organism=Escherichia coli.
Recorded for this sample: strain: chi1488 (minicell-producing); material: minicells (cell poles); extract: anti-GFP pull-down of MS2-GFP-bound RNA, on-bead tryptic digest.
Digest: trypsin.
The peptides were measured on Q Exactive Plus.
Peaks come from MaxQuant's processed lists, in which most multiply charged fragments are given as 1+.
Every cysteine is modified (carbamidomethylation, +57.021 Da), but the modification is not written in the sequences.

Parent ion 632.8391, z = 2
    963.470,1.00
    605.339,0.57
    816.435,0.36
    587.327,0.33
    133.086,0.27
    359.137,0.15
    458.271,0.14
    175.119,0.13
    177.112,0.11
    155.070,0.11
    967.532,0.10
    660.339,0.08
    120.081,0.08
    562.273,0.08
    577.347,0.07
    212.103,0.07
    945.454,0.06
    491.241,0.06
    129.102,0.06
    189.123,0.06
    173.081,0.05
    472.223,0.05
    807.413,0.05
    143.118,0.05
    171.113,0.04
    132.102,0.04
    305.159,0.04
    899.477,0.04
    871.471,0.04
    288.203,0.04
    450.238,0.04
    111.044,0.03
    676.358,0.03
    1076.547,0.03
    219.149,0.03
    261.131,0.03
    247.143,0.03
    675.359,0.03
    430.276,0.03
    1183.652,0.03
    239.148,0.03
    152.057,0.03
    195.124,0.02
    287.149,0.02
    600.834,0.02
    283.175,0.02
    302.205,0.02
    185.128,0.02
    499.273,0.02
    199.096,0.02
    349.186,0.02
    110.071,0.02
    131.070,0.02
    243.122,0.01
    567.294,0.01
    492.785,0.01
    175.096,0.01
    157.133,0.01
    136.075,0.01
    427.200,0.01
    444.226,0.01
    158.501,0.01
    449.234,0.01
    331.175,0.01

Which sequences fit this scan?
  RSTIFPNM[Oxidation]IGL: 99%

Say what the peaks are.
- 963.470: b8
- 605.339: b5
- 816.435: b7
- 587.327: b5-H2O
- 359.137: internal PNM[Oxidation]
- 458.271: b4
- 660.339: y6
- 120.081: imm F
- 577.347: a5
- 212.103: internal PN
- 945.454: b8-H2O
- 189.123: y2
- 472.223: internal PNM[Oxidation]I
- 807.413: y7
- 171.113: y2-H2O
- 132.102: y1
- 899.477: b8-CH4SO
- 1076.547: b9
- 430.276: a4
- 302.205: y3
- 567.294: b10 2+